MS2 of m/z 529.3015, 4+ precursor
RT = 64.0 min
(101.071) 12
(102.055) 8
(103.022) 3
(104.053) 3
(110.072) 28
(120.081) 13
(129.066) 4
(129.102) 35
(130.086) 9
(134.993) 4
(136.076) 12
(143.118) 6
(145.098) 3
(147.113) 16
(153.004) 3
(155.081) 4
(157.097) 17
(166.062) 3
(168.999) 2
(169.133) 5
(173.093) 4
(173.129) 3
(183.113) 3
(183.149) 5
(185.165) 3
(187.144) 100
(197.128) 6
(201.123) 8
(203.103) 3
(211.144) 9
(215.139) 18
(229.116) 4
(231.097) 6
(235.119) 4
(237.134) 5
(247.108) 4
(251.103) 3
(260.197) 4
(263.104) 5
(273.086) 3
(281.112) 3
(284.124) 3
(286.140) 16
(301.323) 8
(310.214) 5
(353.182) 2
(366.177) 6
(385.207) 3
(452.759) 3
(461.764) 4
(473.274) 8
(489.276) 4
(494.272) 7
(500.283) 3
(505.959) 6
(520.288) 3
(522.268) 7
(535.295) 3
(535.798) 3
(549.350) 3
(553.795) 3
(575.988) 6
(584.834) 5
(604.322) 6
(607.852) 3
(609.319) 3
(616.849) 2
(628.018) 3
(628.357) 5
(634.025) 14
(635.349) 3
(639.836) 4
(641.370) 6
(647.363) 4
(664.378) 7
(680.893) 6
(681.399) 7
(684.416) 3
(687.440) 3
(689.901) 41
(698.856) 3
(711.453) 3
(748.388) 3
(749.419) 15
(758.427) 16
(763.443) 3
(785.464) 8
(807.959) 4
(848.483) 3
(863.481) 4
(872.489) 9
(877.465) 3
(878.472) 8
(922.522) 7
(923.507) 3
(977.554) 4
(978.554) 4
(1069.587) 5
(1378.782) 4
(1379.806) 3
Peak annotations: y1 = 147.11, y2 = 260.20, y6 = 684.42, y7 = 785.46, y8 = 922.52, y8++ = 461.76, y9 = 1069.59, y9++ = 535.30, y10++ = 584.83, y11++ = 641.37, y12 = 1378.78, y12++ = 689.90, y13++ = 758.43, y13+++ = 505.96, y14++ = 807.96, y15++ = 872.49, y17+++ = 634.03, b2 = 215.14, y1-H2O = 129.10, y1-NH3 = 130.09, y8-H2O++ = 452.76, y12-H2O++ = 680.89, y12-NH3++ = 681.40, y13-H2O++ = 749.42, y15-H2O++ = 863.48, b2-H2O = 197.13, a2 = 187.14, internal-GP = 155.08, internal-GV = 157.10, internal-PL-CO = 183.15, internal-VE-CO = 201.12, internal-PL = 211.14, internal-VE = 229.12, internal-HP = 235.12, internal-VH = 237.13, internal-GVE = 286.14, internal-PLV = 310.21, internal-EVH = 366.18, internal-GVEV = 385.21, imm. E = 102.06, imm. H = 110.07, imm. F = 120.08, y9++ isotope = 535.80
Putative IDs:
#1 TLGVEVHPLVFHTNRGPIK, almost certain
Modifications: none | Elemental formula: C97H156N28O25 | Calculated monoisotopic mass: 2113.1796 Da | Error: -1.3 ppm | Explained intensity: 67% | Bond coverage: 13 of 18 | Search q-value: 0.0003 | Organism: Mus musculus | Measured neutral mass: 2113.177 Da | Termini: one end was not made by the enzyme

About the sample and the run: In terms of species, the sample is from Mus musculus. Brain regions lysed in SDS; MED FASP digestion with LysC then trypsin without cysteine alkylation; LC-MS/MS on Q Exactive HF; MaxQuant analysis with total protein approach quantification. Sample conditions: strain: C57BL/10J; extract: SDS lysate, MED FASP LysC and trypsin digest. Enzymatic digestion was performed using trypsin. Fragment spectra were generated by HCD and measured on Q Exactive HF.